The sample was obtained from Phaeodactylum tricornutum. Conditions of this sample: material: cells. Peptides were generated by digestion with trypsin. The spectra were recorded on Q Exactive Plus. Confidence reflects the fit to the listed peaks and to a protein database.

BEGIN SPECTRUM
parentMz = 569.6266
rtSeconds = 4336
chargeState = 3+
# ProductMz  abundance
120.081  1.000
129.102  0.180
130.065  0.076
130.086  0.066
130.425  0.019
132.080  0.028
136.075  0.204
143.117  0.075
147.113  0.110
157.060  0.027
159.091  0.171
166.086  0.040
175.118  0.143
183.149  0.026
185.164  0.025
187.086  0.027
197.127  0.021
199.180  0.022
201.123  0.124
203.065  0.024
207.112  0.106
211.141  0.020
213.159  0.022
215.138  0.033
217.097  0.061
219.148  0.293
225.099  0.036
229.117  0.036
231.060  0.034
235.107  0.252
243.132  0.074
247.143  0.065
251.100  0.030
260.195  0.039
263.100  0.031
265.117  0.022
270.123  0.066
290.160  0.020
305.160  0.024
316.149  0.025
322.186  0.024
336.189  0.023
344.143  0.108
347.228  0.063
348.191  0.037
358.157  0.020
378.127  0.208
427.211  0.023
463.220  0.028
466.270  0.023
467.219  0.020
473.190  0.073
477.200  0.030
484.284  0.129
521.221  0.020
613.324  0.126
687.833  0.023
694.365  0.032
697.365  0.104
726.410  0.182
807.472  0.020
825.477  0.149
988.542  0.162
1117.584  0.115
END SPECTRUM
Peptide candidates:
#1 VFDDIEYVLEHSLK (confident)
Backbone bonds with an ion: 11 of 13 | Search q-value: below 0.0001 | From protein: Succinyl-CoA:3-ketoacid-coenzyme A transferase (SKT1, B7GB91) | Residues: 186-199 | Protein's organism: Phaeodactylum tricornutum | Measured neutral mass: 1705.858 Da
What each peak is:
* 120.081 = immonium F
* 219.148 = a2
* 235.107 = int(FD-CO)
* 378.127 = int(FDD)
* 136.075 = immonium Y
* 726.410 = y6
* 129.102 = y1-H2O
* 988.542 = y8
* 825.477 = y7
* 484.284 = y4
* 613.324 = y5
* 201.123 = int(SL)
* 1117.584 = y9
* 147.113 = y1
* 344.143 = int(DDI)
* 243.132 = int(IE)
* 130.086 = y1-NH3
* 247.143 = b2
* 347.228 = y3
* 260.195 = y2
* 225.099 = int(HS)
* 229.117 = int(DI)
* 231.060 = int(DD)
* 215.138 = int(IE-CO)
* 263.100 = int(FD)
* 477.200 = b4
* 185.164 = int(VL-CO)
* 203.065 = int(DD-CO)
* 466.270 = y4-H2O
* 213.159 = int(VL)
* 467.219 = int(LEHS)
* 358.157 = int(DIE)
* 807.472 = y7-H2O
* 521.221 = int(DIEY)